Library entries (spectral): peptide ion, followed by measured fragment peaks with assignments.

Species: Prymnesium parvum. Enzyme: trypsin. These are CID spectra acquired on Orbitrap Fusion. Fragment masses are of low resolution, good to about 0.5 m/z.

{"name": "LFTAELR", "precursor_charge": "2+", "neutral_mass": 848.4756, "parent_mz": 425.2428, "peaks": [[175.13, 12, "y1"], [233.14, 216, "a2"], [234.18, 55], [261.18, 304, "b2"], [262.18, 53], [286.21, 21, "y5-H2O++"], [288.29, 34, "y2"], [362.20, 43, "b3"], [363.14, 14, "b3 isotope"], [402.49, 10], [408.17, 10], [415.44, 14], [415.91, 16], [416.27, 999, "p-H2O++"], [416.77, 719], [417.27, 86, "y3"], [419.47, 22], [488.32, 50, "y4"], [489.30, 20, "y4 isotope"], [562.30, 11, "b5"], [566.30, 10], [588.96, 16], [589.37, 490, "y5"], [590.31, 192, "y5 isotope"], [679.45, 12], [736.43, 32, "y6"]]}
Certainty: almost certain

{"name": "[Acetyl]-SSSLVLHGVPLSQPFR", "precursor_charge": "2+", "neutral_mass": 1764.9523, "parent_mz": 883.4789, "peaks": [[284.20, 96], [286.05, 129], [399.11, 187], [417.24, 168, "b4"], [516.26, 296, "b5"], [517.28, 179], [586.34, 91], [607.22, 165], [608.36, 99], [634.45, 103, "y5"], [657.22, 165], [699.36, 98], [720.43, 338], [739.36, 101], [742.41, 354], [766.52, 312, "b7"], [767.32, 172], [819.40, 186], [823.54, 221, "b8"], [824.16, 94], [824.47, 134], [844.48, 804, "y7"], [845.53, 807], [846.35, 136], [846.77, 129], [866.53, 102], [874.86, 227, "p-H2O++"], [875.40, 238], [922.29, 102], [922.62, 175, "b9"], [923.47, 474], [924.55, 106], [931.40, 121], [943.57, 107, "y8"], [948.54, 96], [962.78, 92], [982.49, 221], [983.34, 116], [1000.33, 110], [1000.66, 456, "y9"], [1001.56, 999, "b10-H2O"], [1002.71, 151, "b10-H2O isotope"], [1004.45, 110], [1047.53, 120], [1057.39, 131], [1074.80, 118], [1084.13, 122], [1103.01, 92], [1106.61, 93], [1110.56, 493], [1111.62, 274], [1137.60, 180, "y10"], [1138.58, 555], [1139.65, 129], [1163.38, 97], [1209.62, 168], [1210.73, 143], [1219.52, 107], [1250.73, 99, "y11"], [1251.63, 277], [1348.82, 186], [1349.88, 97, "y12"], [1350.79, 148], [1483.85, 118]]}
Certainty: almost certain

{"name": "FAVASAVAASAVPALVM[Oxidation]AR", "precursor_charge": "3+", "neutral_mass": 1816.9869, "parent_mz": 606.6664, "peaks": [[219.16, 21, "b2"], [246.22, 25, "y2"], [261.08, 21], [272.18, 22], [282.20, 26], [318.17, 24, "b3"], [356.14, 27], [387.23, 399, "y7++"], [393.23, 66, "y3"], [396.13, 21], [429.19, 34], [436.69, 38], [448.28, 43], [464.76, 171, "b11-H2O++"], [468.26, 30], [473.75, 132, "b11++"], [485.21, 24], [488.30, 20], [492.31, 109, "y4"], [509.18, 23], [514.22, 425, "b12-H2O++"], [514.95, 32], [522.81, 39], [523.25, 599, "b12++"], [541.37, 46], [551.31, 78, "y11++"], [552.29, 56], [553.32, 25], [581.36, 23], [582.68, 22], [586.64, 25], [588.26, 24], [597.23, 66], [597.93, 29], [636.41, 23, "y13++"], [646.53, 20], [650.18, 28], [660.20, 26], [660.52, 29], [661.36, 84], [663.94, 71], [676.35, 36, "y6"], [717.34, 32, "b8"], [721.39, 71], [728.42, 22], [750.89, 20], [759.35, 28], [772.98, 45], [773.44, 999, "y7"], [774.03, 60], [787.33, 25], [788.50, 20], [800.40, 28], [816.36, 29], [817.43, 23], [827.50, 30], [857.35, 28], [872.58, 45, "y8"], [928.47, 136, "b11-H2O"], [946.51, 171, "b11"], [1027.65, 47], [1037.55, 19], [1045.55, 138, "b12"], [1046.48, 19, "b12 isotope"]]}
Certainty: almost certain

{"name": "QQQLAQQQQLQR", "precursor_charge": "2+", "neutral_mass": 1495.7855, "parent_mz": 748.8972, "peaks": [[257.11, 64, "b2"], [303.16, 151, "y2"], [304.21, 41], [349.14, 63], [368.19, 241, "b3-NH3"], [369.16, 146], [416.31, 129, "y3"], [454.10, 52], [481.09, 94], [481.40, 143, "b4-NH3"], [482.13, 56], [535.18, 48], [544.25, 130, "y4"], [545.41, 73], [552.19, 245, "b5-NH3"], [552.70, 40], [553.24, 96], [554.28, 38], [557.23, 62], [569.34, 76, "b5"], [583.72, 49], [584.35, 59], [585.61, 38], [603.31, 46], [620.01, 49], [641.30, 40], [653.32, 69], [656.29, 54], [657.39, 48], [672.47, 112, "y5"], [673.36, 41, "y5 isotope"], [680.43, 56, "b6-NH3"], [685.35, 62], [698.40, 64], [718.76, 53], [731.44, 245], [731.95, 80], [732.42, 120], [740.39, 999], [740.93, 423], [741.52, 112], [800.28, 109, "y6"], [801.42, 136], [847.30, 44], [874.97, 64], [928.30, 50], [928.65, 76, "y7"], [929.63, 179], [930.52, 64], [937.42, 58], [984.63, 56], [999.54, 135, "y8"], [1000.28, 113], [1000.60, 167], [1065.61, 95], [1067.05, 55], [1082.44, 95], [1082.90, 41], [1113.82, 47], [1178.74, 51], [1195.48, 154], [1196.43, 44], [1242.57, 57], [1323.76, 115]]}
Certainty: almost certain